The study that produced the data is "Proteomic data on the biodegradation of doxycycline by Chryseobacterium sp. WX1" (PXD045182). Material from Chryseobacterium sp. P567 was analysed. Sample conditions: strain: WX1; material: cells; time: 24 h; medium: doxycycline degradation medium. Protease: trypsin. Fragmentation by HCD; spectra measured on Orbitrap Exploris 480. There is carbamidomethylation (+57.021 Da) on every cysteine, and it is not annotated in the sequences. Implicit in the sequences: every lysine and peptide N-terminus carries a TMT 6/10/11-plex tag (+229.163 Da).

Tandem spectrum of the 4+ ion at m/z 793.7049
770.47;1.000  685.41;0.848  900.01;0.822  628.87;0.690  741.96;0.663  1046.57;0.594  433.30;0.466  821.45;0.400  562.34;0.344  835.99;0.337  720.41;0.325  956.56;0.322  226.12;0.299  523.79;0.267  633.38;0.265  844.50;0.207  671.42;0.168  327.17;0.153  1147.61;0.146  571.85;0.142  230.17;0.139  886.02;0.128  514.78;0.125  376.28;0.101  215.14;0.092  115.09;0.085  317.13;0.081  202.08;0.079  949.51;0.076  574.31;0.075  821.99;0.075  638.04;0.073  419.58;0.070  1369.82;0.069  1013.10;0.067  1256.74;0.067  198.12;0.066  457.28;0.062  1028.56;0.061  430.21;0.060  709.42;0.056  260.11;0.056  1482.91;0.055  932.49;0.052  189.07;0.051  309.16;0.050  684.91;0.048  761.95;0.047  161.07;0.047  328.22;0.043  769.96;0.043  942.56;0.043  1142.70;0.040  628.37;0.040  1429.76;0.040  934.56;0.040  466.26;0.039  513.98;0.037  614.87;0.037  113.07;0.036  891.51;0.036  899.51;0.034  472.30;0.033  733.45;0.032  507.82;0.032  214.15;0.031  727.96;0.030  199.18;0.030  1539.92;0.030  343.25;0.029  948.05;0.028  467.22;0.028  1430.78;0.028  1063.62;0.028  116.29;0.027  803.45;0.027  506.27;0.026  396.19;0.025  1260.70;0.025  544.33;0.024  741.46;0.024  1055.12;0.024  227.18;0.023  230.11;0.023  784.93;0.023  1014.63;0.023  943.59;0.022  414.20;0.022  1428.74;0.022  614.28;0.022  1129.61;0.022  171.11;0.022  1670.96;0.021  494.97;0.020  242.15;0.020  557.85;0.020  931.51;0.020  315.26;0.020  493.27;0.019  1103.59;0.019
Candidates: {"LKENAQNIIGMQLITPQTSAEGK": "99%"}
Calculated monoisotopic mass: 3170.7942 Da | Precursor mass error: -1.2 ppm | Share of listed intensity explained: 86% | Bonds covered: 20 of 22 | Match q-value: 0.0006 | From protein: Succinate--CoA ligase [ADP-forming] subunit beta (sucC, A0A411DKH7) | Residues the ladder does not order: K2-N4
Assigned peaks:
- b10++, 770.47
- b8++, 685.41
- b12++, 900.01
- b7++, 628.87
- b9++, 741.96
- y8, 1046.57
- y2, 433.30
- y6, 821.45
- y3, 562.34
- b11++, 835.99
- y5, 720.41
- b13++, 956.56
- internal PQ, 226.12
- y8++, 523.79
- y4, 633.38
- internal TPQ, 327.17
- y9, 1147.61
- b6++, 571.85
- intact tag, 230.17
- y8-H2O++, 514.78
- y1, 376.28
- internal IT, 215.14
- internal GMQ, 317.13
- y7, 949.51
- y9++, 574.31
- b8, 1369.82
- b14++, 1013.10
- b7, 1256.74
- internal PQ-CO, 198.12
- y8-H2O, 1028.56
- internal IGMQ, 430.21
- internal MQ, 260.11
- b9, 1482.91
- y7-NH3, 932.49
- internal GM, 189.07
- internal TPQ-H2O, 309.16
- b10-NH3++, 761.95
- internal GM-CO, 161.07
- internal LIT, 328.22
- b6, 1142.70
- y7-H2O++, 466.26
- b12-NH3++, 891.51
- b4++, 472.30
- b9-NH3++, 733.45
- b5++, 507.82
- internal QL-CO, 214.15
- internal II-CO, 199.18
- b10, 1539.92
- b1, 343.25
- b13-NH3++, 948.05
- b15++, 1063.62
- y6-H2O, 803.45
- y10, 1260.70
- y3-H2O, 544.33
- b15-NH3++, 1055.12
- internal II, 227.18
- internal QT, 230.11
- b5, 1014.63
- internal PQTS, 414.20
- internal PQTSAE, 614.28
- y9-H2O, 1129.61
- internal IG, 171.11
- b11, 1670.96
- internal QL, 242.15
- y7-H2O, 931.51
- a1, 315.26